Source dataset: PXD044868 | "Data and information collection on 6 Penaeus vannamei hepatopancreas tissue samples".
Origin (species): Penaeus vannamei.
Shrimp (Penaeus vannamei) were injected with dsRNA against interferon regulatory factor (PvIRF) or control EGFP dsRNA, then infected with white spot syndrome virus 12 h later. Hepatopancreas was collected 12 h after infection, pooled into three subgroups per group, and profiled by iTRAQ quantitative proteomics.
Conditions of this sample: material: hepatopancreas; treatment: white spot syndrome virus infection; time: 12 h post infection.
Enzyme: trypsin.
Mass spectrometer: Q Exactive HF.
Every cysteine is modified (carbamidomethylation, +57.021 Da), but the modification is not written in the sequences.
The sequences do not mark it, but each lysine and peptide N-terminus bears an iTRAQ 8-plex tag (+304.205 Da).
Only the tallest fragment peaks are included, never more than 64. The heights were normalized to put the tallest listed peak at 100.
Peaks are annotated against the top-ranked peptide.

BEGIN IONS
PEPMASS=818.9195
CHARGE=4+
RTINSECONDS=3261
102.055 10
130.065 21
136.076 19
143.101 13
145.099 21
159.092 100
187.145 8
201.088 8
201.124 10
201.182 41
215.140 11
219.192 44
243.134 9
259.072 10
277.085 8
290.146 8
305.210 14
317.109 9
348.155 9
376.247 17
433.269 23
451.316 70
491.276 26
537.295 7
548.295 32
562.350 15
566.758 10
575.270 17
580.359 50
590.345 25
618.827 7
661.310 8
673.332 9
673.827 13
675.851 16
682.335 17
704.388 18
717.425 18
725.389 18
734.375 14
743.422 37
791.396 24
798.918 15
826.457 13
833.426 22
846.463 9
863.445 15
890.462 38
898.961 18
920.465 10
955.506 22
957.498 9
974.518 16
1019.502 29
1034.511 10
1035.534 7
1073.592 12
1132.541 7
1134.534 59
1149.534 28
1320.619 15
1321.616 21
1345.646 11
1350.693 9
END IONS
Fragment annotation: 451.316: y1, 580.359: y2, 717.425: y3, 846.463: y4, 974.518: y5, 1073.592: y6, 537.295: y6(2+), 618.827: y7(2+), 1350.693: y8, 675.851: y8(2+), 725.389: y9(2+), 798.918: y10(2+), 863.445: y11(2+), 898.961: y12(2+), 955.506: y13(2+), 376.247: b1, 491.276: b2, 590.345: b3, 704.388: b4, 833.426: b5, 920.465: b6, 1034.511: b7, 1149.534: b8, 957.498: y5-NH3, 890.462: y12-NH3(2+), 1345.646: b10-H2O, 562.350: a3, 187.145: int. LT-CO, 201.088: int. AE, 215.140: int. LT, 317.109: int. SND, 348.155: int. AEF, 102.055: E immonium, 136.076: Y immonium, 305.210: whole tag
Likeliest peptide: ADVNESNDLTLAEFVNYVQEHEK (prob. 99%)
PTMs: only the fixed ones
Matched intensity: 49%
Backbone bonds with an ion: 21 of 22
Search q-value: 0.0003
Probable second peptide in the scan: QDWGVEDWLEM[+15.9949]YEK [z=3] - 548.295: b2, 734.375: b3, 743.422: y3, 791.396: b4, 1019.502: b6, 1134.534: b7, 1320.619: b8